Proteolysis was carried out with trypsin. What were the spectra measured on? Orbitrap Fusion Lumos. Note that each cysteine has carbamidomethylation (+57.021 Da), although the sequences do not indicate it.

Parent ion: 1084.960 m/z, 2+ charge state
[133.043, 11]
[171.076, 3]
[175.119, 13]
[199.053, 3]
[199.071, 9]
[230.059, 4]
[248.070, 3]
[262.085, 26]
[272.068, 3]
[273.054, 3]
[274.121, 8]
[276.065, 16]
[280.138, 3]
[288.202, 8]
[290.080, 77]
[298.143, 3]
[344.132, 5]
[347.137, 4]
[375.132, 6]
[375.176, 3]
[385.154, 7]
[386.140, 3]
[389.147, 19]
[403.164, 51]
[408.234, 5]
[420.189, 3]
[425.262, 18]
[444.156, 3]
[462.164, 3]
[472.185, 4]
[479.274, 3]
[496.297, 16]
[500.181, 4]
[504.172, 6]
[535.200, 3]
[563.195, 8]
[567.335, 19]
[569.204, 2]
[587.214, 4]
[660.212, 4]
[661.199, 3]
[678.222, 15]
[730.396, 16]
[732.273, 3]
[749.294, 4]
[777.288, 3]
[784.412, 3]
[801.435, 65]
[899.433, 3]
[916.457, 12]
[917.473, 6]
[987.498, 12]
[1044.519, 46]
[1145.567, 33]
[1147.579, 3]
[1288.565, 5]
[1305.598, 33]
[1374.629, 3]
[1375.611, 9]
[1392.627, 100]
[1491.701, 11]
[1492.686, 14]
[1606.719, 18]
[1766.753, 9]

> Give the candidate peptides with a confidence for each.
1) CELCDVSCTGADAYAAHIR (confidence 99%)

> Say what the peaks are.
a(1)+	133.04
y(1)+	175.12
internal-SC-H2O	230.06
internal-SC	248.07
a(2)+	262.09
b(2)-H2O+	272.07
internal-LC	274.12
internal-CD	276.07
internal-AAH	280.14
y(2)+	288.20
b(2)+	290.08
internal-VSC	347.14
internal-CDV	375.13
b(3)-H2O+	385.15
internal-LCD	389.15
b(3)+	403.16
y(3)-NH3+	408.23
y(3)+	425.26
internal-CDVS	462.16
y(4)-NH3+	479.27
y(4)+	496.30
a(4)+	535.20
b(4)+	563.20
y(5)+	567.34
b(5)-H2O+	660.21
b(5)+	678.22
y(6)+	730.40
a(6)+	749.29
b(6)+	777.29
y(7)-NH3+	784.41
y(7)+	801.44
y(8)-NH3+	899.43
y(8)+	916.46
y(9)+	987.50
y(10)+	1044.52
y(11)+	1145.57
y(12)-NH3+	1288.57
y(12)+	1305.60
y(13)-H2O+	1374.63
y(13)-NH3+	1375.61
y(13)+	1392.63
y(14)+	1491.70
y(15)+	1606.72
y(16)+	1766.75

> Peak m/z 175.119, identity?
The signal at m/z 175.119 corresponds to y(1)+, namely the last residue (R), charge 1+.

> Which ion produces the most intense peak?
The peak at m/z 1392.627 is y(13)+: the last 13 residues (SCTGADAYAAHIR), charge 1+.

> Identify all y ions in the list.
y1, y2, y3, y4, y5, y6, y7, y8, y9, y10, y11, y12, y13, y14, y15 and y16.